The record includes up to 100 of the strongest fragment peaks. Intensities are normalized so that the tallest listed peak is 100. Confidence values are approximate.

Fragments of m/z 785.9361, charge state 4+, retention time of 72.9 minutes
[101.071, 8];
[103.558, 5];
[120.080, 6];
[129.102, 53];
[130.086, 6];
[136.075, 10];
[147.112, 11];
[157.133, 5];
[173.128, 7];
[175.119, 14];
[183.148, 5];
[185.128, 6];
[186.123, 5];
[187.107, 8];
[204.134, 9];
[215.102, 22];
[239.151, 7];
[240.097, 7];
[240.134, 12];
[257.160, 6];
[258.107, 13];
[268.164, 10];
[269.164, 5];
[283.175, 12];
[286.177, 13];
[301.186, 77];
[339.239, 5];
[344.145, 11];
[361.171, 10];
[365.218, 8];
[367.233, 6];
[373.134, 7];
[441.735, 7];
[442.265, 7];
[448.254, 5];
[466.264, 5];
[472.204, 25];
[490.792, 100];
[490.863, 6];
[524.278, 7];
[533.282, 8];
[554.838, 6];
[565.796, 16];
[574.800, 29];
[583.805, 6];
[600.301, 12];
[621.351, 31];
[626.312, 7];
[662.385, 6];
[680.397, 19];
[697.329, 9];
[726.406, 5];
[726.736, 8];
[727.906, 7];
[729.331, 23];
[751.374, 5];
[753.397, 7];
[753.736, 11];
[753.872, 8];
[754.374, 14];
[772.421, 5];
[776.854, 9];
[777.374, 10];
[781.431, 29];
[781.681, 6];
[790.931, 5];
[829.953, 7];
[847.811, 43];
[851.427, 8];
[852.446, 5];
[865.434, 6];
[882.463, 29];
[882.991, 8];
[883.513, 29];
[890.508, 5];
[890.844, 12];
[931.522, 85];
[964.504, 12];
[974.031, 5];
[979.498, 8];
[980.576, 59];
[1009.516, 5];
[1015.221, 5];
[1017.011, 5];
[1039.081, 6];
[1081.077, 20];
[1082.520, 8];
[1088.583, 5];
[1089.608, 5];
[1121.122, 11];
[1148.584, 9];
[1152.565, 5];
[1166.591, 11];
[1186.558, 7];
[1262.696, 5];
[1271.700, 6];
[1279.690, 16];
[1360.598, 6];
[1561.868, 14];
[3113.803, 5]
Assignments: 147.112 = y1 +K | 204.134 = y2 +G | 301.186 = y3 +P | 883.513 = y9 | 442.265 = y9(2+) | 980.576 = y10 +P | 490.792 = y10(2+) | 554.838 = y11(2+) +K | 882.991 = y17(2+) | 931.522 = y18(2+) +P | 621.351 = y18(3+) | 726.406 = y21(3+) +TTL | 847.811 = y25(3+) | 890.508 = y26(3+) +K | 215.102 = b2 +VD | 344.145 = b3 +E | 472.204 = b4 +Q | 600.301 = b5 +K | 851.427 = b8 +PPG | 964.504 = b9 +I | 533.282 = b10(2+) +T | 1166.591 = b11 +T | 583.805 = b11(2+) | 1279.690 = b12 +L | 1561.868 = b15 +PGK | 781.431 = b15(2+) | 1081.077 = b20(2+) | 753.397 = b21(3+) +P | 129.102 = y1-H2O | 130.086 = y1-NH3 | 186.123 = y2-H2O | 283.175 = y3-H2O | 1262.696 = y25-NH3(2+) | 777.374 = b7-NH3 | 524.278 = b10-H2O(2+) | 1148.584 = b11-H2O | 574.800 = b11-H2O(2+) | 772.421 = b15-H2O(2+) | 187.107 = a2 | 781.681 = precursor-NH3(4+) | 240.097 = internal EQ-H2O | 257.160 = internal QK | 258.107 = internal EQ | 268.164 = internal PGI | 365.218 = internal PPGI | 373.134 = internal DEQ | 466.264 = internal PPGIT | 626.312 = internal PGKVDE | 101.071 = Q immonium | 726.736 = y21(3+) 13C | 753.736 = b21(3+) 13C | 890.844 = y26(3+) 13C
Interpretation: VDEQKPPGITTLPGKVDEQKPPGITTLPGK, 0.99
Mods: none
Chemical formula: C140H234N36O45
Calculated mass: 3139.7129 Da
Cleavages seen: 17 of 29
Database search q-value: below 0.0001
Observed mass: 3139.715 Da

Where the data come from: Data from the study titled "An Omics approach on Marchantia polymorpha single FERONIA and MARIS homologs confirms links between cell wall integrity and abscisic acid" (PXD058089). Source species: Marchantia polymorpha. Sample details: run type: fraction series; material: thallus with rhizoids; pooled conditions: Tak-1, Tak-2, Mpfer-1, Mpmri-1; extract: strong cation exchange fractionation; fraction: SCX fraction 8. Cleavage enzyme: trypsin. Peptides were fragmented with HCD and the spectra were recorded on Q Exactive Plus.